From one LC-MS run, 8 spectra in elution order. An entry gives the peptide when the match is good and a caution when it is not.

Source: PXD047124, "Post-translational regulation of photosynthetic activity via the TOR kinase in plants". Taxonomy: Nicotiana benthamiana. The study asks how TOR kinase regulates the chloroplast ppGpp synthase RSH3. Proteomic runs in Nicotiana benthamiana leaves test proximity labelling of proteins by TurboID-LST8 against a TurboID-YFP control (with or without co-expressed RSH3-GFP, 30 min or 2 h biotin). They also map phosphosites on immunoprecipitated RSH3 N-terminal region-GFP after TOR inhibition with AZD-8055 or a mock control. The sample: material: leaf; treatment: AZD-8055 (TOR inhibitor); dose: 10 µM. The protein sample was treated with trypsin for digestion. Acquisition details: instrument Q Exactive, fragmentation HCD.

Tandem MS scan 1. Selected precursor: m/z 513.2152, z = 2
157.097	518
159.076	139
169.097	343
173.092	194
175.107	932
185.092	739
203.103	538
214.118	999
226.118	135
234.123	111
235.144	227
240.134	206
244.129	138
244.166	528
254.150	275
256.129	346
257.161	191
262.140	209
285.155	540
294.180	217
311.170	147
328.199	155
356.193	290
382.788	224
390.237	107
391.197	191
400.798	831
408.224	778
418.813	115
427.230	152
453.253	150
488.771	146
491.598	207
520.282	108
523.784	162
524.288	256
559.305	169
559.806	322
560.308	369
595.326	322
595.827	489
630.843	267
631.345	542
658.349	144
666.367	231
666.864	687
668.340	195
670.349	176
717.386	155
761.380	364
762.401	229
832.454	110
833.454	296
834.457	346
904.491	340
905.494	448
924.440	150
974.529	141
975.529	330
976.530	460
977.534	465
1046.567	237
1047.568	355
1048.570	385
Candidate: unidentified

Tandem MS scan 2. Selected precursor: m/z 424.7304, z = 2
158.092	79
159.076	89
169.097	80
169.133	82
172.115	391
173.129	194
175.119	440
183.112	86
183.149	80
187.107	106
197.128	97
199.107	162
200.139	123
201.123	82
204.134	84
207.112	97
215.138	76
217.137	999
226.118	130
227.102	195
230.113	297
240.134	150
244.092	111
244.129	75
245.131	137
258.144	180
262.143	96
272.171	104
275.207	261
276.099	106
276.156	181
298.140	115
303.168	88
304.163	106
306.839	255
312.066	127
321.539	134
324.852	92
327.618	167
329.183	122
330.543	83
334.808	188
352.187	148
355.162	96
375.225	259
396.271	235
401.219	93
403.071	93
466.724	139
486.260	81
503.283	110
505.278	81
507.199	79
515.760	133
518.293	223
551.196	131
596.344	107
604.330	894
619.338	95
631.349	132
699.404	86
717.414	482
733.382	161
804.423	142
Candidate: MLTQVEK
Conf.: 0.90
Next best: n/a
Molecular formula: C36H65N9O12S | Theoretical neutral mass: 847.4473 Da | Cleavages seen: 5 of 6 | Stretches of unproven order: E6-K7
Peak assignments:
| m/z | ion |
|---|---|
| 217.14 | a2 |
| 245.13 | b2 |
| 258.14 | y2-H2O |
| 276.16 | y2 |
| 329.18 | internal TQV |
| 375.23 | y3 |
| 486.26 | y4-NH3 |
| 503.28 | y4 |
| 604.33 | y5 |
| 699.40 | y6-H2O |
| 717.41 | y6 |
Likely also present: LPKEAGASGADKK/3 at m/z 424.57, with y2 275.21, y5 518.29, b6 596.34, y8 733.38, y9 804.42

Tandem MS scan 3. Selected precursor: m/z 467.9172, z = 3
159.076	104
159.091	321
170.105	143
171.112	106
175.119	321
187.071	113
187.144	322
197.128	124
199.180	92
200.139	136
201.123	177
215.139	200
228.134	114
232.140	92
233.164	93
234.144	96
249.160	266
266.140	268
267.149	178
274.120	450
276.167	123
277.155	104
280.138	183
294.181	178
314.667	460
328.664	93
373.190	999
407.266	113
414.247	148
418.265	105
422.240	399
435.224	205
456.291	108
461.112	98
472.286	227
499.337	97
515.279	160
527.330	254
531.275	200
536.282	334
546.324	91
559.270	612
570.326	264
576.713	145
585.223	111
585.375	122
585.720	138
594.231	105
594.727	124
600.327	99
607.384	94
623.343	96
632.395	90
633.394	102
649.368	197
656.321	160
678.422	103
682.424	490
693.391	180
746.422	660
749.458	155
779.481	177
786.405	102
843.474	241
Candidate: DIQEIGPINM[Oxidation]KK
Conf.: 0.30
Next best: n/a
Peak assignments:
| m/z | ion |
|---|---|
| 201.12 | a2 |
| 422.24 | y3 |
| 472.29 | y4-CH4SO |
| 536.28 | y4 |
| 649.37 | y5 |
| 656.32 | b6 |
| 682.42 | y6-CH4SO |
| 746.42 | y6 |
| 786.41 | y7-NH3 |

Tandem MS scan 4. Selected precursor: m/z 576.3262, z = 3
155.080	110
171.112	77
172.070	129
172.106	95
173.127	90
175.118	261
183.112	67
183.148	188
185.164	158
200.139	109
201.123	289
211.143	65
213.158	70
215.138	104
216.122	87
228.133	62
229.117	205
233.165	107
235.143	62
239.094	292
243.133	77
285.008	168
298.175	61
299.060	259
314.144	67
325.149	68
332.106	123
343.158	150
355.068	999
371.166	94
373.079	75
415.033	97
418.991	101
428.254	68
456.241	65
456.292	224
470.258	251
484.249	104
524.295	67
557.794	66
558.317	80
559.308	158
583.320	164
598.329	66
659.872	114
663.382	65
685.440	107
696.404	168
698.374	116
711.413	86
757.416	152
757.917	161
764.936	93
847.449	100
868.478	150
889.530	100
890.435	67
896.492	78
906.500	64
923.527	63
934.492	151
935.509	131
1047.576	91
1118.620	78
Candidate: none found

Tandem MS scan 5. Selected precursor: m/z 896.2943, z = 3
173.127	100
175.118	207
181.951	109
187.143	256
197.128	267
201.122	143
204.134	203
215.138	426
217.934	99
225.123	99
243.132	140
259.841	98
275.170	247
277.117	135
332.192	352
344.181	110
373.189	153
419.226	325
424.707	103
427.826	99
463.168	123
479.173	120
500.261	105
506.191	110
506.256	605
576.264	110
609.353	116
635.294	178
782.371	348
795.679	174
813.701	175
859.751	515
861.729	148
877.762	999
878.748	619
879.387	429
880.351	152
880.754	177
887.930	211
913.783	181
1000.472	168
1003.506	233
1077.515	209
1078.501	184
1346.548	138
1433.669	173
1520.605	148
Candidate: no confident match

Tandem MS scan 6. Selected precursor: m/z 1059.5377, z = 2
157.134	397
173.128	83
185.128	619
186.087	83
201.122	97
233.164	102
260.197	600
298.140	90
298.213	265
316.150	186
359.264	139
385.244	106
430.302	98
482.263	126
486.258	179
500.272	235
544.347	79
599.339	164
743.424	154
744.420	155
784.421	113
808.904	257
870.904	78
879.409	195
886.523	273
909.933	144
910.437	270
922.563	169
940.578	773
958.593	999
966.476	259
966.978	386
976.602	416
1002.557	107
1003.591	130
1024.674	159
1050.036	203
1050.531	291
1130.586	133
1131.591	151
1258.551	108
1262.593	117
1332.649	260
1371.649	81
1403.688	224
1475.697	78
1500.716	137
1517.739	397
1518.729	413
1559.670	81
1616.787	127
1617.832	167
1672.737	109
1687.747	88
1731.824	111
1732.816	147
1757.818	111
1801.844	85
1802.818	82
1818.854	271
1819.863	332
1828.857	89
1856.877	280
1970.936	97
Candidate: unidentified

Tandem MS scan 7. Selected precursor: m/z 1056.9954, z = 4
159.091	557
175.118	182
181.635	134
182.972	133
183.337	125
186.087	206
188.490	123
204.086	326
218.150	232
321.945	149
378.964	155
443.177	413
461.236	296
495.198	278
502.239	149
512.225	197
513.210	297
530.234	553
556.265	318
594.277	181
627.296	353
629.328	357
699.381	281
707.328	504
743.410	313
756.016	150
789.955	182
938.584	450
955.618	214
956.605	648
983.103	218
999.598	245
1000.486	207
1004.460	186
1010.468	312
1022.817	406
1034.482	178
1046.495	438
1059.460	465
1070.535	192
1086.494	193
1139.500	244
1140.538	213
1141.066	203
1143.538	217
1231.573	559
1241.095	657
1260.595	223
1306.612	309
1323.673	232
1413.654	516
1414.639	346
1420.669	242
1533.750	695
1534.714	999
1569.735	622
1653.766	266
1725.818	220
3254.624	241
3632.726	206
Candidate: none found

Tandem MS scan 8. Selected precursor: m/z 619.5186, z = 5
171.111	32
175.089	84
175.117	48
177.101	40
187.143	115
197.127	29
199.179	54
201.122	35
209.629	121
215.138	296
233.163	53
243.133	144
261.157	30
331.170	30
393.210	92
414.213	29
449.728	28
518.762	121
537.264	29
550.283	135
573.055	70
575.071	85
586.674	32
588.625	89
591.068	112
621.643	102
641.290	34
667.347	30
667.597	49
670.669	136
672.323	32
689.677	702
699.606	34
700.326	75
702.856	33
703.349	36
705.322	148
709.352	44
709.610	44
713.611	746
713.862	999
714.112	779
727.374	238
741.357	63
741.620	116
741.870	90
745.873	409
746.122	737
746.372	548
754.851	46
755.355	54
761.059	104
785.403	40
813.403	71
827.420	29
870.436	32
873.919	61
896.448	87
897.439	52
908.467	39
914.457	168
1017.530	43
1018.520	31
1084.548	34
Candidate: none found